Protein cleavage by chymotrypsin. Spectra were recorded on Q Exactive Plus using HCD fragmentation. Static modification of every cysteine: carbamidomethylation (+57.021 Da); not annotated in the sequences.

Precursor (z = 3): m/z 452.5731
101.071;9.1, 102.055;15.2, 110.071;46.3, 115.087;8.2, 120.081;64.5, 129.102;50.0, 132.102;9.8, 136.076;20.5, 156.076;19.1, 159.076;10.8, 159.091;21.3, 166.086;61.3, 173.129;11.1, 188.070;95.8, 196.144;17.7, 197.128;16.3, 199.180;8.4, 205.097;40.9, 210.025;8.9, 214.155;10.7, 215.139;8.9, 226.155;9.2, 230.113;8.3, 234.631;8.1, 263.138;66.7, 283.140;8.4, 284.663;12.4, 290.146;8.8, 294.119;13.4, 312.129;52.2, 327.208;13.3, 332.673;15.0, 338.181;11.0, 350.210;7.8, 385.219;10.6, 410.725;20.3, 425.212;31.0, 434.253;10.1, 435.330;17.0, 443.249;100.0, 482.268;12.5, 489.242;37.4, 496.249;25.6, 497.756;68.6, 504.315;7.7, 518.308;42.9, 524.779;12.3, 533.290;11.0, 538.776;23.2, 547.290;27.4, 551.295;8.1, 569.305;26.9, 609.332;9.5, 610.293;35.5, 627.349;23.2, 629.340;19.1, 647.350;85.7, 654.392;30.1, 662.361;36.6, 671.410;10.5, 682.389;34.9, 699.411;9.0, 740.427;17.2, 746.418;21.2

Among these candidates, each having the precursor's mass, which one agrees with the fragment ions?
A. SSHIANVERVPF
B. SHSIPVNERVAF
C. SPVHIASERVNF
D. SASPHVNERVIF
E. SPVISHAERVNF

Option A: SSHIANVERVPF. How many b and y ions match? 11 for A, 3 for B, 2 for C, 3 for D and 2 for E.

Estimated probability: 0.99
Annotated peaks:
* 166.086 = y1
* 263.138 = y2
* 518.308 = y4
* 647.350 = y5
* 746.418 = y6
* 312.129 = b3
* 425.212 = b4
* 496.249 = b5
* 610.293 = b6
* 497.756 = b9(2+)
* 547.290 = b10(2+)
* 629.340 = y5-H2O
* 294.119 = b3-H2O
* 489.242 = b9-NH3(2+)
* 538.776 = b10-NH3(2+)
* 197.128 = internal VP
* 338.181 = internal SHI
* 385.219 = internal VER
* 482.268 = internal ERVP
* 102.055 = imm(E)
* 110.071 = imm(H)
* 120.081 = imm(F)